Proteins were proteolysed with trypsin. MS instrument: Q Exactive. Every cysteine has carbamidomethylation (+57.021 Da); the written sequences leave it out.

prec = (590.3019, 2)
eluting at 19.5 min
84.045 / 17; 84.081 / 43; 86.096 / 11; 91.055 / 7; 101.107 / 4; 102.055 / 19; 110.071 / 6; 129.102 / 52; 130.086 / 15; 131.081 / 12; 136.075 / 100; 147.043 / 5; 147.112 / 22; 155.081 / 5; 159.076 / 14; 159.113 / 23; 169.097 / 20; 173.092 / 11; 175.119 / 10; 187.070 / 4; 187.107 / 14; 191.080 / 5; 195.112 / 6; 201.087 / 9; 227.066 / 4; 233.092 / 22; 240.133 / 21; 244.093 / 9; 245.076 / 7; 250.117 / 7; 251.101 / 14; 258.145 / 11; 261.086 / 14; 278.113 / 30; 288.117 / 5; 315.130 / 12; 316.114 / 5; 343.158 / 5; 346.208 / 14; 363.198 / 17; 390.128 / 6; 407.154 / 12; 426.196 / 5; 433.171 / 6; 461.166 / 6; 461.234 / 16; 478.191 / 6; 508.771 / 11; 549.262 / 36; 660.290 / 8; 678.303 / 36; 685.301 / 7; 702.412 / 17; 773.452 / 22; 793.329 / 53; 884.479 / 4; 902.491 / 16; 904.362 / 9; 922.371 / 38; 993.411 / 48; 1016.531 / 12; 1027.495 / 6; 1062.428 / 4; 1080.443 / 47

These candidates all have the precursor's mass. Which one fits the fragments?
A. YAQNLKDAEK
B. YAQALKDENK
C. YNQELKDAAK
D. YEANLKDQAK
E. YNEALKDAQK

E (YNEALKDAQK). Matching the b and y ions to the spectrum gives 3 for A, 3 for B, 5 for C, 7 for D and 11 for E.

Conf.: 0.99
Annotated peaks: 84.045 -> immonium E-H2O | 84.081 -> immonium K-NH3 | 86.096 -> immonium L/I | 101.107 -> immonium K | 102.055 -> immonium E | 129.102 -> y1-H2O | 130.086 -> y1-NH3 | 136.075 -> immonium Y | 147.112 -> y1 | 250.117 -> a2 | 258.145 -> y2-NH3 | 261.086 -> b2-NH3 | 278.113 -> b2 | 315.130 -> int(NEA) | 346.208 -> y3 | 390.128 -> b3-NH3 | 407.154 -> b3 | 461.166 -> b4-NH3 | 461.234 -> y4 | 478.191 -> b4 | 508.771 -> y9²⁺ | 702.412 -> y6 | 773.452 -> y7 | 884.479 -> y8-H2O | 902.491 -> y8 | 1016.531 -> y9